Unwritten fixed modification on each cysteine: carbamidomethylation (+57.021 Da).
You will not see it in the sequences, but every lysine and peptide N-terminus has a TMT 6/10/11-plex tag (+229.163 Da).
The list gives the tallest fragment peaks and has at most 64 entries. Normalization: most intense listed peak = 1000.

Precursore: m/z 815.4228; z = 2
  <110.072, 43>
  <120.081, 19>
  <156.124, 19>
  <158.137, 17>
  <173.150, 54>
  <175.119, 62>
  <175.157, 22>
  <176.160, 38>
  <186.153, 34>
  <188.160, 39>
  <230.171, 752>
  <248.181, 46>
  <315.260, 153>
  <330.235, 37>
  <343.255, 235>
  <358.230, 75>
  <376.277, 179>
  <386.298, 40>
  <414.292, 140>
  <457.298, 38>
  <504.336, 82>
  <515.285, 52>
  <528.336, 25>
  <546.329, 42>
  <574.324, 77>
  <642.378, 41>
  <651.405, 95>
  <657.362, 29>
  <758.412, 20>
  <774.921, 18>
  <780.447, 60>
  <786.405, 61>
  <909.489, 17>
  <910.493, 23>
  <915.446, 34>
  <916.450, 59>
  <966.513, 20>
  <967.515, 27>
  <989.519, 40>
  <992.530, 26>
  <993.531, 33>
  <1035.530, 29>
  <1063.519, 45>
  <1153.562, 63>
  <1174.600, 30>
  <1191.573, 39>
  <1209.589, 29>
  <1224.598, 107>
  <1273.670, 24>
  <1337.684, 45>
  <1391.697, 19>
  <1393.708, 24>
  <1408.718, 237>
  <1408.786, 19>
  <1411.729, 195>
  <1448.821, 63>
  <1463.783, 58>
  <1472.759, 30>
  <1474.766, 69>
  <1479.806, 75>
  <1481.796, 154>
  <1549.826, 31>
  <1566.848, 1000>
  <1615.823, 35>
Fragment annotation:
ion	m/z
cleaved tag	230.171
b1	343.255
y1	376.277
a1	315.260
b2	414.292
y3	651.405
y2	504.336
b3	574.324
b5-CH4SO	786.405
y4	780.447
a3	546.329
a2	386.298
b6-CH4SO	915.446
b4-CH4SO	657.362
y6-CH4SO	992.530
imm F	120.081
y5	909.489
Top hit: LACM[+15.9949]EEFQK
How sure: firm
PTMs: oxidation on M4
Formula: C65[13C]8H118N14[15N]2O21S2
Calculated mass: 1628.8308 Da
Share of listed intensity explained: 38%
Backbone bonds with an ion: 8 of 8
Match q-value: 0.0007
Protein match: Cytoskeleton-associated protein 5 (CKAP5, Q14008)
Protein positions: 617-625
Measured neutral mass: 1628.831 Da
Stretches of unproven order: none

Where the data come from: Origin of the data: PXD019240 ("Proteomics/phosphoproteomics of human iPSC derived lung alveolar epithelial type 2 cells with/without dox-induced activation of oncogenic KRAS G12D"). The sample was prepared from Homo sapiens. The sample: strain: iPSC line with NKX2-1 GFP and SFTPC tdTomato reporters; material: iPSC-derived alveolar epithelial type 2 cells; genotype: doxycycline-inducible KRAS G12D in AAVS1; extract: whole proteome; tmt mix: doxycycline vs vehicle. Enzyme: trypsin. Spectra from Q Exactive HF-X. These are deconvoluted peaks, so an ion of higher charge, the precursor included, can appear at its 1+ m/z.